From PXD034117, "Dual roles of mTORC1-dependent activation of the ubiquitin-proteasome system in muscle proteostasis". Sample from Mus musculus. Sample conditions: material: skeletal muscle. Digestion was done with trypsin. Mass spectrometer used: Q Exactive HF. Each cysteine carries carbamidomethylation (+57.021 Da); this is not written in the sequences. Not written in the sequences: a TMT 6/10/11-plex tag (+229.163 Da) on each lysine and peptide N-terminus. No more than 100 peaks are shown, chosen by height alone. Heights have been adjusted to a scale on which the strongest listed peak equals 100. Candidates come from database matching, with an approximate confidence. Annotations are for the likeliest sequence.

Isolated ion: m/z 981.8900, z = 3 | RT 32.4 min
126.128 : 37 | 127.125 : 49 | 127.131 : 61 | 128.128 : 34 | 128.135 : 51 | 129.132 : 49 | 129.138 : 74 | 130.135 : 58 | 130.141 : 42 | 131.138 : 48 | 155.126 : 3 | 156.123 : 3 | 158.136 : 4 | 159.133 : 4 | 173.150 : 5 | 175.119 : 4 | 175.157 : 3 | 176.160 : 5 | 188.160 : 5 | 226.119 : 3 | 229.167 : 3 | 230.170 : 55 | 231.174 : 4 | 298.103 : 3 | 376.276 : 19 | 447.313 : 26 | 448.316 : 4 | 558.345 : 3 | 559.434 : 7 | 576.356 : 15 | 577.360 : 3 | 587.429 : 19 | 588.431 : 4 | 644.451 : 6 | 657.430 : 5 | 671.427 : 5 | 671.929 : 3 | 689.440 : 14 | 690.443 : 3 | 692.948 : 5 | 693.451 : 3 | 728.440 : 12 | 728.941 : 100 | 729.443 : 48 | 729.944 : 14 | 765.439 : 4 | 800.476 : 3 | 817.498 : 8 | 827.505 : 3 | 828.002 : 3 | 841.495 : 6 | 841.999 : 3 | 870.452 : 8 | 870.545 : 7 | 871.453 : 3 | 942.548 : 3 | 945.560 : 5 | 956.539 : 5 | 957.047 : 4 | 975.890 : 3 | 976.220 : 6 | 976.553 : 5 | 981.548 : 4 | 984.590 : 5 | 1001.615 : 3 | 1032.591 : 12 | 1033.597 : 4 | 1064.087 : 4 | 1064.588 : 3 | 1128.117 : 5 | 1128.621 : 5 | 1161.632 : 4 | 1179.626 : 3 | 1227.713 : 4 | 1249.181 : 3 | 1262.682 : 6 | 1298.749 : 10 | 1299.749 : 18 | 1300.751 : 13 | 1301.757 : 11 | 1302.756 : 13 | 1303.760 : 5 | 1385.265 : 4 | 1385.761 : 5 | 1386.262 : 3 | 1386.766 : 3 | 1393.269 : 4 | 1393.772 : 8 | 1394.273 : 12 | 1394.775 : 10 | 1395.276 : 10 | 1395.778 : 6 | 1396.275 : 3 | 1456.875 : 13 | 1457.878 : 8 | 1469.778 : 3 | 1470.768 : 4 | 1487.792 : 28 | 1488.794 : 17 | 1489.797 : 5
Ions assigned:
y1 +K	376.276
y2 +A	447.313
y3 +E	576.356
y4 +L	689.440
y5 +Q	817.498
y6 +Q	945.560
y7 +S	1032.591
y8 +E	1161.632
y9 +T	1262.682
y11 +PQ	1487.792
b1 +K	587.429
b2 +G	644.451
b4 +PE	870.545
b5 +N	984.590
b6^2 +K	671.427
b7 +D	1456.875
b7^2	728.941
b9^2 +PQ	841.495
b11^2 +TE	956.539
b13^2 +SQ	1064.087
b14^2 +Q	1128.117
b16^2 +LE	1249.181
y3-H2O	558.345
y5-NH3	800.476
y11-H2O	1469.778
y11-NH3	1470.768
a1	559.434
precursor-H2O^3	975.890
precursor-NH3^3	976.220
internal-PQ	226.119
tag ion	230.170
reporter ion	126.128
reporter ion	127.125
reporter ion	127.131
reporter ion	128.128
reporter ion	128.135
reporter ion	129.132
reporter ion	129.138
reporter ion	130.135
reporter ion	130.141
reporter ion	131.138
tag ion 13C	231.174
y2 13C	448.316
y3 13C	577.360
b1 13C	588.431
b6^2 13C	671.929
y4 13C	690.443
b7^2 13C	729.443
b7^2 13C2	729.944
b9^2 13C	841.999
b11^2 13C	957.047
precursor-NH3^3 13C	976.553
y7 13C	1033.597
b13^2 13C	1064.588
b14^2 13C	1128.621
b7 13C	1457.878
y11 13C	1488.794
y11 13C2	1489.797
Candidates, best first:
- KGPENKDPQTESQQLEAK (0.99)
Modified residues: only the fixed ones
Molecular formula: C116[13C]16H219N29[15N]4O41
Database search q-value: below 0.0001
From protein: BAG family molecular chaperone regulator 3 (Bag3, Q9JLV1)
Measured neutral mass: 2942.648 Da